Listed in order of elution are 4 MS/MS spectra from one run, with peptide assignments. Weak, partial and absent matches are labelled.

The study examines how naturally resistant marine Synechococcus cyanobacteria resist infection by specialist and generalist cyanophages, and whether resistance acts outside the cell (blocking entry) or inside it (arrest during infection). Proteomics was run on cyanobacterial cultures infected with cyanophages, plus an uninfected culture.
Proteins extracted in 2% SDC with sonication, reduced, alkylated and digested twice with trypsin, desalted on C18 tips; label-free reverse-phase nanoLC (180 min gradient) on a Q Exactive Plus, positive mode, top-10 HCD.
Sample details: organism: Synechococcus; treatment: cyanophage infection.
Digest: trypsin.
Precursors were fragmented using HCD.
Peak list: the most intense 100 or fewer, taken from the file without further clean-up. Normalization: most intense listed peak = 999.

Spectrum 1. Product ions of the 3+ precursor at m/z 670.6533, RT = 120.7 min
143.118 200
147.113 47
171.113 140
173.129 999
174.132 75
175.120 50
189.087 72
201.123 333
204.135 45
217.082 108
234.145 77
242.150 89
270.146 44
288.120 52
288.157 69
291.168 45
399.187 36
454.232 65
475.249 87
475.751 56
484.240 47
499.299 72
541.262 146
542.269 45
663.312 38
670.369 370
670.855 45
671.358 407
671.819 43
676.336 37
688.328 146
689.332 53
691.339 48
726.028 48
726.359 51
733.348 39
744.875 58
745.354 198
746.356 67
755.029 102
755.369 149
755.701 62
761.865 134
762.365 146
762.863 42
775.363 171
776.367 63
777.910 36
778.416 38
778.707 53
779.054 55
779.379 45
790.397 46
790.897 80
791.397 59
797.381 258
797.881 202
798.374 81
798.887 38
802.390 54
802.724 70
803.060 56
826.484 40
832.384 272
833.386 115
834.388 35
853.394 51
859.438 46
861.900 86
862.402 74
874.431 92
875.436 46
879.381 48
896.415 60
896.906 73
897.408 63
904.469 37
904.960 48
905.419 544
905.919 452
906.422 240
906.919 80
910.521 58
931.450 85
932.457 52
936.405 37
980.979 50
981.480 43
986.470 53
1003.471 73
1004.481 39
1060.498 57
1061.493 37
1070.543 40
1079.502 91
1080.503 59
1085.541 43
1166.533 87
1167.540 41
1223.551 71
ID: unknown

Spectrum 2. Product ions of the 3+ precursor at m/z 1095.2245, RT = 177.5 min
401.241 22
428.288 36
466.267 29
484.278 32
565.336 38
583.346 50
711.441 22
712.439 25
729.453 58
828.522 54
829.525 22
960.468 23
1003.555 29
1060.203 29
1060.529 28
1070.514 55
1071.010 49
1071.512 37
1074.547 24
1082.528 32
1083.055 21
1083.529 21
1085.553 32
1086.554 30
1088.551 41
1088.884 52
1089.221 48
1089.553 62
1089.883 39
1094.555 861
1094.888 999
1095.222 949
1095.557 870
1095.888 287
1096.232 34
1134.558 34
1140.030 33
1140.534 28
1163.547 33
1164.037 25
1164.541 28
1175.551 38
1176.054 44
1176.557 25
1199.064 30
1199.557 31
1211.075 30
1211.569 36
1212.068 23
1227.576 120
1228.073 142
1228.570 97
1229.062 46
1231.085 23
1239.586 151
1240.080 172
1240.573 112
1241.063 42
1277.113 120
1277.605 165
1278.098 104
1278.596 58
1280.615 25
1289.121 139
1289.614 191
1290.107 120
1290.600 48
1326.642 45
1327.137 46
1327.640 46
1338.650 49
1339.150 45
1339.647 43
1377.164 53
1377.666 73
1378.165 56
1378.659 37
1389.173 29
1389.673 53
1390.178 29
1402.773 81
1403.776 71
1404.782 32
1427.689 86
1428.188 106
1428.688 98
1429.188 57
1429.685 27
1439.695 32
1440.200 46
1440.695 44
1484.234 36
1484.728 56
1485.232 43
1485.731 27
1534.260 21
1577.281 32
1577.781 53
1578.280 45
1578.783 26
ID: KSVITTVVGAADSASRFPSASDMESVQGSIQR at M+2 (confident, 99%)
Monoisotopic mass: 3280.6358 Da
Explained intensity: 80%
Cleavages seen: 11 of 31
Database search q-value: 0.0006
Ion assignments: [(1134.558, "y10"), (1070.514, "y20^2"), (1163.547, "y22^2"), (1199.064, "y23^2"), (1227.576, "y24^2"), (1277.113, "y25^2"), (1326.642, "y26^2"), (1377.164, "y27^2"), (1427.689, "y28^2"), (1484.234, "y29^2"), (1577.281, "y31^2"), (428.288, "b4"), (729.453, "b7"), (828.522, "b8"), (1074.547, "b22^2"), (711.441, "b7-18"), (712.439, "b7-17"), (1239.586, "b25-17^2"), (1289.121, "b26-17^2"), (1088.551, "prec-18^3"), (1094.555, "prec^3"), (401.241, "int SVIT"), (829.525, "b8 isotope"), (1071.010, "y20^2 isotope"), (1071.512, "y20^2 2nd isotope"), (1088.884, "prec-18^3 isotope"), (1089.221, "prec-18^3 2nd isotope"), (1089.553, "prec-18^3 3rd isotope"), (1094.888, "prec^3 isotope"), (1095.222, "prec^3 2nd isotope"), (1095.557, "prec^3 3rd isotope"), (1199.557, "y23^2 isotope"), (1228.073, "y24^2 isotope"), (1228.570, "y24^2 2nd isotope"), (1229.062, "y24^2 3rd isotope"), (1240.080, "b25-17^2 isotope"), (1240.573, "b25-17^2 2nd isotope"), (1277.605, "y25^2 isotope"), (1278.098, "y25^2 2nd isotope"), (1278.596, "y25^2 3rd isotope"), (1289.614, "b26-17^2 isotope"), (1290.107, "b26-17^2 2nd isotope"), (1290.600, "b26-17^2 3rd isotope"), (1327.137, "y26^2 isotope"), (1327.640, "y26^2 2nd isotope"), (1377.666, "y27^2 isotope"), (1378.165, "y27^2 2nd isotope"), (1378.659, "y27^2 3rd isotope"), (1428.188, "y28^2 isotope"), (1428.688, "y28^2 2nd isotope"), (1429.188, "y28^2 3rd isotope"), (1484.728, "y29^2 isotope"), (1485.232, "y29^2 2nd isotope"), (1485.731, "y29^2 3rd isotope"), (1577.781, "y31^2 isotope"), (1578.280, "y31^2 2nd isotope"), (1578.783, "y31^2 3rd isotope")]

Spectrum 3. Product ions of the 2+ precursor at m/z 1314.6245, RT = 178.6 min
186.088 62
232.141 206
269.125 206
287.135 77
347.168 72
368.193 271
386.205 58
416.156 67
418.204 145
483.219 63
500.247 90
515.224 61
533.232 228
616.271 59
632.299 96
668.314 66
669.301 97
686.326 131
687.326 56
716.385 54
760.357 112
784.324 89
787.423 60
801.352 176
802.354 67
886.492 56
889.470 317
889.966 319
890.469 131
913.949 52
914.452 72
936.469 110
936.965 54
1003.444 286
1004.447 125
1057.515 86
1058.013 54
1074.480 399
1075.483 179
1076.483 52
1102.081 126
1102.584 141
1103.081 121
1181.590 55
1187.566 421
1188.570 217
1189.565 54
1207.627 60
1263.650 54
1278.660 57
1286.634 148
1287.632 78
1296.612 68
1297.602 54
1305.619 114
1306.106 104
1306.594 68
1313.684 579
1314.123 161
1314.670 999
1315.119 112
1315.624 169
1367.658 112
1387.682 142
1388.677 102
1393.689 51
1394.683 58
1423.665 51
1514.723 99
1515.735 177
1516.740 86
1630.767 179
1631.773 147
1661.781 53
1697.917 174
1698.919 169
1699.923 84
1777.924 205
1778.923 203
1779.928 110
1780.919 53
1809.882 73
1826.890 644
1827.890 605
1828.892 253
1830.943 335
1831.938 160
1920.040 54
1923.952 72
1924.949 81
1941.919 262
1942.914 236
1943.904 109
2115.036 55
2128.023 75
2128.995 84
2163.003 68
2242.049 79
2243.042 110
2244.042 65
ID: NATVNWDPVDQTVLANEQVDADGR at M+1 (confident, 99%)
Monoisotopic mass: 2626.2259 Da
Explained intensity: 55%
Cleavages seen: 19 of 23
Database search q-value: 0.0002
Ion assignments: [(232.141, "y2"), (347.168, "y3"), (418.204, "y4"), (533.232, "y5"), (632.299, "y6"), (760.357, "y7"), (1003.444, "y9"), (1074.480, "y10"), (1187.566, "y11"), (1286.634, "y12"), (1387.682, "y13"), (1515.735, "y14"), (1630.767, "y15"), (1826.890, "y17"), (913.949, "y17^2"), (1941.919, "y18"), (2242.049, "y20"), (186.088, "b2"), (287.135, "b3"), (386.205, "b4"), (500.247, "b5"), (686.326, "b6"), (801.352, "b7"), (515.224, "y5-18"), (269.125, "b3-18"), (368.193, "b4-18"), (483.219, "b5-17"), (668.314, "b6-18"), (669.301, "b6-17"), (784.324, "b7-17"), (1305.619, "prec-17^2"), (1314.123, "prec^2"), (416.156, "int NWD"), (687.326, "b6 isotope"), (802.354, "b7 isotope"), (914.452, "y17^2 isotope"), (1004.447, "y9 isotope"), (1075.483, "y10 isotope"), (1076.483, "y10 2nd isotope"), (1188.570, "y11 isotope"), (1189.565, "y11 2nd isotope"), (1287.632, "y12 isotope"), (1388.677, "y13 isotope"), (1516.740, "y14 isotope"), (1631.773, "y15 isotope"), (1827.890, "y17 isotope"), (1828.892, "y17 2nd isotope"), (1942.914, "y18 isotope"), (1943.904, "y18 2nd isotope"), (2243.042, "y20 isotope"), (2244.042, "y20 2nd isotope")]

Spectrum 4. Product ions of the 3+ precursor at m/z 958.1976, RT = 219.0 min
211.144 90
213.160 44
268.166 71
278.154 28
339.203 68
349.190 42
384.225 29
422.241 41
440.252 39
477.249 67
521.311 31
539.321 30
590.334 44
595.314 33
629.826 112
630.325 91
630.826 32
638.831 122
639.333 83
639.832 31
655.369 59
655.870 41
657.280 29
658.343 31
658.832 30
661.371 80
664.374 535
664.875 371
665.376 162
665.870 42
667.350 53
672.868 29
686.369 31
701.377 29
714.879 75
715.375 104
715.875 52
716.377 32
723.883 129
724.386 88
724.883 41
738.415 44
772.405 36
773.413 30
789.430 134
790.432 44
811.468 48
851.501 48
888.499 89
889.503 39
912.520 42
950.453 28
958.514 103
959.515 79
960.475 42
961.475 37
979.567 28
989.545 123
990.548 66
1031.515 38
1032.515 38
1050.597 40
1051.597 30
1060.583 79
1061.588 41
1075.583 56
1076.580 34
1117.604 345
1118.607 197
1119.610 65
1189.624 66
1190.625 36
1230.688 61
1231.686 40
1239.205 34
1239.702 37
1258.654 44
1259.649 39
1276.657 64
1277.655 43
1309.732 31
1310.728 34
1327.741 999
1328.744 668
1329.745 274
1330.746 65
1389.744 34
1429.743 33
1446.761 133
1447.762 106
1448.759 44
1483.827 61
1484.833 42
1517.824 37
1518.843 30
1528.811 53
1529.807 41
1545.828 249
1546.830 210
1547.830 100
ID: VLNGLK(cam)ETYNSLGVPIGATVQAIQAMK (possible, 55%); alternatively VLNGLKE(cam)TYNSLGVPIGATVQAIQAMK (unlikely, 15%); alternatively (cam)-VLNGLKETYNSLGVPIGATVQAIQAMK (unlikely, 5%)
Ion assignments (top candidate): [(278.154, "y2"), (349.190, "y3"), (477.249, "y4"), (590.334, "y5"), (661.371, "y6"), (789.430, "y7"), (888.499, "y8"), (989.545, "y9"), (1060.583, "y10"), (1117.604, "y11"), (1230.688, "y12"), (1327.741, "y13"), (664.374, "y13^2"), (1483.827, "y15"), (213.160, "b2"), (384.225, "b4"), (811.468, "b7"), (912.520, "b8"), (1075.583, "b9"), (1189.624, "b10"), (595.314, "b10^2"), (1276.657, "b11"), (638.831, "b11^2"), (1389.744, "b12"), (1446.761, "b13"), (723.883, "b13^2"), (1545.828, "b14"), (772.405, "y7-17"), (1309.732, "y13-18"), (655.369, "y13-18^2"), (1258.654, "b11-18"), (629.826, "b11-18^2"), (686.369, "b12-18^2"), (1429.743, "b13-17"), (714.879, "b13-18^2"), (715.375, "b13-17^2"), (1528.811, "b14-17"), (1517.824, "a14"), (211.144, "int PI"), (268.166, "int PIG"), (339.203, "int PIGA"), (440.252, "int PIGAT"), (539.321, "int PIGATV"), (630.325, "b11-18^2 isotope"), (630.826, "b11-18^2 2nd isotope"), (639.333, "b11^2 isotope"), (639.832, "b11^2 2nd isotope"), (655.870, "y13-18^2 isotope"), (664.875, "y13^2 isotope"), (665.376, "y13^2 2nd isotope"), (715.875, "b13-17^2 isotope"), (716.377, "b13-17^2 2nd isotope"), (724.386, "b13^2 isotope"), (724.883, "b13^2 2nd isotope"), (773.413, "y7-17 isotope"), (790.432, "y7 isotope"), (889.503, "y8 isotope"), (990.548, "y9 isotope"), (1061.588, "y10 isotope"), (1076.580, "b9 isotope"), (1118.607, "y11 isotope"), (1119.610, "y11 2nd isotope"), (1190.625, "b10 isotope"), (1231.686, "y12 isotope"), (1259.649, "b11-18 isotope"), (1277.655, "b11 isotope"), (1310.728, "y13-18 isotope"), (1328.744, "y13 isotope"), (1329.745, "y13 2nd isotope"), (1330.746, "y13 3rd isotope"), (1447.762, "b13 isotope"), (1448.759, "b13 2nd isotope"), (1484.833, "y15 isotope"), (1529.807, "b14-17 isotope"), (1546.830, "b14 isotope"), (1547.830, "b14 2nd isotope")]